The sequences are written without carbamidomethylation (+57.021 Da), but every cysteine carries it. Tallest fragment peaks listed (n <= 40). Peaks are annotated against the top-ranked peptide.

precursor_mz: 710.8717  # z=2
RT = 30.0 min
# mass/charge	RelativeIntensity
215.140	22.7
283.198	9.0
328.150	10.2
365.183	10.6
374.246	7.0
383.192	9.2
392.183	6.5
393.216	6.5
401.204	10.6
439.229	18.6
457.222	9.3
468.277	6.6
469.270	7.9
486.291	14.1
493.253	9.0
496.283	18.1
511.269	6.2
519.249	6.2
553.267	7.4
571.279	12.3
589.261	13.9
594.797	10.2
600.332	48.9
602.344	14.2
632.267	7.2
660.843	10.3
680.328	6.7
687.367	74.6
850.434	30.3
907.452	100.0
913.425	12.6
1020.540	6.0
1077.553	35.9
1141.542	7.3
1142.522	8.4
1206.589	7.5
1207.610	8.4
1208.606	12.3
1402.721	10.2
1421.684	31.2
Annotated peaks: 215.140 b2, 374.246 y3, 383.192 b4-18, 401.204 b4, 496.283 b5-18, 594.797 y11-18(2+), 600.332 y5, 687.367 y6, 850.434 y7, 907.452 y8, 1020.540 y9, 1077.553 y10, 1206.589 y11
Putative IDs:
#1 TLEGLGYSPEQVK [secure, 99%]
Modified residues: none; Monoisotopic mass: 1419.7246 Da; Explained intensity: 57%; Source protein: Cytochrome c1 (BruAb1_1530, Q57BX6); Position in protein: 93-105

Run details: Material from Brucella abortus was analysed. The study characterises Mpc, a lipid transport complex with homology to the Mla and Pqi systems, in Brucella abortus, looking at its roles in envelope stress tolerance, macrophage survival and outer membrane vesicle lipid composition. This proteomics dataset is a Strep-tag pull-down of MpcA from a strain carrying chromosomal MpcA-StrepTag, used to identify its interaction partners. Sample details: material: cell lysate; extract: Strep-tag affinity pull-down of MpcA (MagStrep XT beads). Digest: trypsin. Note that the instrument was timsTOF Pro.